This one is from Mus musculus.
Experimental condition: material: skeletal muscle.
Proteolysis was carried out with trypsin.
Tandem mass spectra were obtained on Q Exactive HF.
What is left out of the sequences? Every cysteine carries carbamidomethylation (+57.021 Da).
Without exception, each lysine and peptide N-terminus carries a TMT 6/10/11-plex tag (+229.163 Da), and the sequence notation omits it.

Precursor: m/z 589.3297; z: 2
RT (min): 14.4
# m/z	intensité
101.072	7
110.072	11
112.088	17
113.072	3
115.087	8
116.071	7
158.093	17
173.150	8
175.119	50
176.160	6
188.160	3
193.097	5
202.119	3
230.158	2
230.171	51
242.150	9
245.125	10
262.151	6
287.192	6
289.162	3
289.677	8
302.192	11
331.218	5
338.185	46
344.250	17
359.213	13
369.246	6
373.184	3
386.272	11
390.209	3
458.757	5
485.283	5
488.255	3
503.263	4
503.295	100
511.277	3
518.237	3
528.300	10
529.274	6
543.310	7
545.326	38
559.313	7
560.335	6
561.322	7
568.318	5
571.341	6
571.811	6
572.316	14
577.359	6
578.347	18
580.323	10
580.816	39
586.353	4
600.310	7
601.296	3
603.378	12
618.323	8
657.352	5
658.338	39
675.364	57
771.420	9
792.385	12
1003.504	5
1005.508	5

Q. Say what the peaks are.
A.
175.119 y1 +R
262.151 y2 +S
390.209 y3 +Q
503.295 y4 +L
618.323 y5 +N(+0.98)
792.385 y7 +SS
386.272 b1 +R
560.335 b3 +SS
675.364 b4 +N(+0.98)
338.185 b4^2+
458.757 b6^2+ +LQ
158.093 y1-NH3
245.125 y2-NH3
373.184 y3-NH3
485.283 y4-H2O
600.310 y5-H2O
601.296 y5-NH3
543.310 b3-NH3
657.352 b4-H2O
658.338 b4-NH3
771.420 b5-NH3
580.323 p-H2O^2+
580.816 p-NH3^2+
242.150 internal-LQ
101.072 Imm-Q
112.088 Imm-R-NH3
230.171 tag ion

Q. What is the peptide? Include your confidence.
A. {"RSSN(+0.98)LQSR": "near certain, 99%"}

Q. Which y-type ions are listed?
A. y1, y2, y3, y4, y5 and y7.